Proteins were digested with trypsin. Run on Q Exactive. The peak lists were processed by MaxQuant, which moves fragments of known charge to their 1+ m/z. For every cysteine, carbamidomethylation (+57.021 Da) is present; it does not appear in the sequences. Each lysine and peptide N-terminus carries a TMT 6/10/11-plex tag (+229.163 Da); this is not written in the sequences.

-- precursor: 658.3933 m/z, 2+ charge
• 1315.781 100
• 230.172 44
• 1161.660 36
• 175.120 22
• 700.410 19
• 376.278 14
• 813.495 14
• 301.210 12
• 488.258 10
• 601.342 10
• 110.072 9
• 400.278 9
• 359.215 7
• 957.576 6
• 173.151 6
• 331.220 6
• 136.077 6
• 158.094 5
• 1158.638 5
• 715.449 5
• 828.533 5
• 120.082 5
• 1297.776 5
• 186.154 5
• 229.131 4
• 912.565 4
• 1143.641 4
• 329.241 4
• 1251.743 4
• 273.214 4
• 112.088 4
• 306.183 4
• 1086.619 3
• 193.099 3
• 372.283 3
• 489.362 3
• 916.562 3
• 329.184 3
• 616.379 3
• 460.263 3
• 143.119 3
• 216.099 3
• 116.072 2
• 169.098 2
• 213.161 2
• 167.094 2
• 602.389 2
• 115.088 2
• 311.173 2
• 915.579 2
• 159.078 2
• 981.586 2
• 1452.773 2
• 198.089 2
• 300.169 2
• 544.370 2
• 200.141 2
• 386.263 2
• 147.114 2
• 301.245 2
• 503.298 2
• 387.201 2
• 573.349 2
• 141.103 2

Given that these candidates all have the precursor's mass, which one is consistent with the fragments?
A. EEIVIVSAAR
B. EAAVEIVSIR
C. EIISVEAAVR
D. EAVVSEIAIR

Which one? A, EEIVIVSAAR. Compare the matched b and y ions: 12 for A, 3 for B, 3 for C and 3 for D.

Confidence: 0.99
Fragment annotation: 175.120 is y1, 503.298 is y5, 616.379 is y6, 715.449 is y7, 828.533 is y8, 957.576 is y9, 359.215 is b1, 488.258 is b2, 601.342 is b3, 700.410 is b4, 813.495 is b5, 912.565 is b6, 158.094 is y1-NH3, 229.131 is y2-NH3, 300.169 is y3-NH3, 387.201 is y4-NH3, 981.586 is b7-H2O, 331.220 is a1, 460.263 is a2, 573.349 is a3, 1315.781 is prec, 329.184 is int(VSAA), 112.088 is immonium R-NH3, 230.172 is tag ion